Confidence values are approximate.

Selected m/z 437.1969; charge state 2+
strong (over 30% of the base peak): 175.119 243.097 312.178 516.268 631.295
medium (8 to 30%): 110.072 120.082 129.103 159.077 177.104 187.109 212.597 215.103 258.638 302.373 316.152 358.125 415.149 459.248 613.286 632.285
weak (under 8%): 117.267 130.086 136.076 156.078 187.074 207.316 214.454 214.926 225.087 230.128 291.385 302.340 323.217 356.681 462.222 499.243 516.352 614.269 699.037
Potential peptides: {"[Formyl]-DVDGFHR": "85%"}
Calculated monoisotopic mass: 872.3777 Da; Precursor mass error: +1.8 ppm; Backbone bonds with an ion: 5 of 6; Protein match: C-1-tetrahydrofolate synthase, mitochondrial (MIS1, P09440); Protein's organism: Saccharomyces cerevisiae; Precursor neutral mass: 872.379 Da
What each peak is: {"y1 +R": 175.119, "y2 +H": 312.178, "y3 +F": 459.248, "y4 +G": 516.268, "y4 2+": 258.638, "y5 +D": 631.295, "y5 2+": 316.152, "b2 +[Formyl]-DV": 243.097, "b3 +D": 358.125, "b4 +G": 415.149, "y4-NH3": 499.243, "y5-H2O": 613.286, "y5-NH3": 614.269, "y6-H2O 2+": 356.681, "b2-H2O": 225.087, "a2": 215.103, "imm. H": 110.072, "imm. F": 120.082}

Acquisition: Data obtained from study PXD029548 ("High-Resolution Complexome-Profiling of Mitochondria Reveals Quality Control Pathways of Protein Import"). organism=Saccharomyces cerevisiae. Sample conditions: material: isolated mitochondria; extract: digitonin-solubilised protein complexes, blue native gel slice; fraction: gel slice 113. enzyme=trypsin. MS used: Orbitrap Exploris 480.